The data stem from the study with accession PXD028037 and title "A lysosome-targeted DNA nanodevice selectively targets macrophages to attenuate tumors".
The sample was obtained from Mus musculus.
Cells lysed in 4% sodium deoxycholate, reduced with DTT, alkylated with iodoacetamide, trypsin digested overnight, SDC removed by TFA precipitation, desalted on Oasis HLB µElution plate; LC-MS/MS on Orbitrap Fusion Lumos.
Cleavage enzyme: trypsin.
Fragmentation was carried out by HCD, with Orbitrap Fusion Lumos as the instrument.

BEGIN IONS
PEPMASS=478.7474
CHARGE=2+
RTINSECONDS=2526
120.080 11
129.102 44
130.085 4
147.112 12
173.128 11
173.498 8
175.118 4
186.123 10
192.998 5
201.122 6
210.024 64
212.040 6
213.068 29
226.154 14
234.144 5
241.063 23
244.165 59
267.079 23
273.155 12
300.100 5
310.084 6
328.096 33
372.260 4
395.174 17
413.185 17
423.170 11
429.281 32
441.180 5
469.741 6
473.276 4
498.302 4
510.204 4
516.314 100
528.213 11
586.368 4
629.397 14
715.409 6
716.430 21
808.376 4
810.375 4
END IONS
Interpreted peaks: 516.31 (y5) | 244.17 (y2) | 129.10 (y1-H2O) | 328.10 (b3) | 429.28 (y4) | 213.07 (a2) | 241.06 (b2) | 716.43 (y7) | 413.19 (a4) | 226.15 (y2-H2O) | 629.40 (y6) | 273.16 (internal SGK) | 147.11 (y1) | 423.17 (b4-H2O) | 528.21 (b5) | 173.13 (internal SL-CO) | 186.12 (internal GK) | 201.12 (internal SL) | 310.08 (b3-H2O) | 469.74 (p-H2O^2) | 441.18 (b4) | 300.10 (a3) | 498.30 (y5-H2O) | 372.26 (y3) | 510.20 (b5-H2O) | 130.09 (y1-NH3) | 810.38 (b8)
Proposed sequence: C(+39.99)PSLSGKPK (75%)